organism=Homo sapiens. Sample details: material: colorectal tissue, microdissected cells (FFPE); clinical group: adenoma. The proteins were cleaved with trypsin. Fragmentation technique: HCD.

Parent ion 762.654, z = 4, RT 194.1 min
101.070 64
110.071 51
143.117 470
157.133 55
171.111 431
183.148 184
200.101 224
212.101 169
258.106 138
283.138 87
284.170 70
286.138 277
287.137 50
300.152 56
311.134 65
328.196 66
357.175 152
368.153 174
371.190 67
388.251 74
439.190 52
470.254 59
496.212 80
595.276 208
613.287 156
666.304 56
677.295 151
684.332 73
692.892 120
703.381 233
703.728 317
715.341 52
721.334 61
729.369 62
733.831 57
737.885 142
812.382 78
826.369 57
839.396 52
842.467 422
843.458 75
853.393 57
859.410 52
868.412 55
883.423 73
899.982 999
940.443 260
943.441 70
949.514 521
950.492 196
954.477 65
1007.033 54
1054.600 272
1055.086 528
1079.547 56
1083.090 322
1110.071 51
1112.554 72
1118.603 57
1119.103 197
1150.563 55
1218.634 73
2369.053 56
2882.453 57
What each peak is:
* 388.251 = y3 +LQK
* 692.892 = y12++
* 842.467 = y15++ +GEL
* 899.982 = y16++ +D
* 949.514 = y17++ +V
* 1054.600 = y19++ +PL
* 703.381 = y19+++
* 1083.090 = y20++ +G
* 1118.603 = y21++ +A
* 258.106 = b3 +EGA
* 613.287 = b8
* 684.332 = b9 +A
* 812.382 = b10 +Q
* 883.423 = b11 +A
* 940.443 = b12 +G
* 1150.563 = b14 +PL
* 311.134 = b4-H2O
* 368.153 = b5-H2O
* 439.190 = b6-H2O
* 496.212 = b7-H2O
* 595.276 = b8-H2O
* 666.304 = b9-H2O
* 143.117 = int VA-CO
* 171.111 = int VA
* 200.101 = int AQ
* 300.152 = int GEL
* 101.070 = imm. Q
Assignment: EGAAGAGVAQAGPLVDGELLRLQAENTALQK, fairly high
Formula: C130H219N39O45 | Calculated mass: 3046.6047 Da | Share of listed intensity explained: 59% | Bond coverage: 11 of 30 | Protein: GRIP1-associated protein 1 (GRIPAP1, Q4V328) | Position in protein: 119-149 | Protein's organism: Homo sapiens | Order not fixed by the main ion series: E1-A3, A4-V8, P13-L14, G17-L19, L20-A28, L29-K31